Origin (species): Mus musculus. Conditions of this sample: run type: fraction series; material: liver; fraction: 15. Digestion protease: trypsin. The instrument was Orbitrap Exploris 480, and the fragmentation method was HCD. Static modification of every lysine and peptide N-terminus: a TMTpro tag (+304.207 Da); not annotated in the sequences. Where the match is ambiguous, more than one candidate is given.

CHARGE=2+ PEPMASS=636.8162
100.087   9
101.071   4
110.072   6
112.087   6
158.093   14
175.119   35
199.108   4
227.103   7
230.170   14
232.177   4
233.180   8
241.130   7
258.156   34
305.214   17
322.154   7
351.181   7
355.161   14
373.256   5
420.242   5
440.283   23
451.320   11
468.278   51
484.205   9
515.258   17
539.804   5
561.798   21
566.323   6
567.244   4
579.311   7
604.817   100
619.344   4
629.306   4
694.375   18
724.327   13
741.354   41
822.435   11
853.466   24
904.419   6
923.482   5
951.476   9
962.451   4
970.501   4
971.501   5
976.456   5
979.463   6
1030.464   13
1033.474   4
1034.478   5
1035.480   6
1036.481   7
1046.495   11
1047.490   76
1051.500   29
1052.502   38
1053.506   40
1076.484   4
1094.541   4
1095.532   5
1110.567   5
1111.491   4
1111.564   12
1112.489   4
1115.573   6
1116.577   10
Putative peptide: YPEQEM[+15.9949]R [0.98]
PTMs: oxidation on M6
Molecular formula: C48[13C]7H86N12[15N]2O18S
Monoisotopic mass: 1271.6141 Da
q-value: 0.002
Observed mass: 1271.618 Da
Residues the ladder does not order: P2-E3
Identified fragments: 101.071 -> imm Q, 112.087 -> imm R-NH3, 158.093 -> y1-NH3, 175.119 -> y1, 258.156 -> y2-CH4SO, 305.214 -> intact tag, 322.154 -> y2, 440.283 -> a1, 468.278 -> b1, 515.258 -> y4-CH4SO, 604.817 -> prec-CH4SO++, 694.375 -> b3, 741.354 -> y6-CH4SO, 822.435 -> b4, 923.482 -> a5, 951.476 -> b5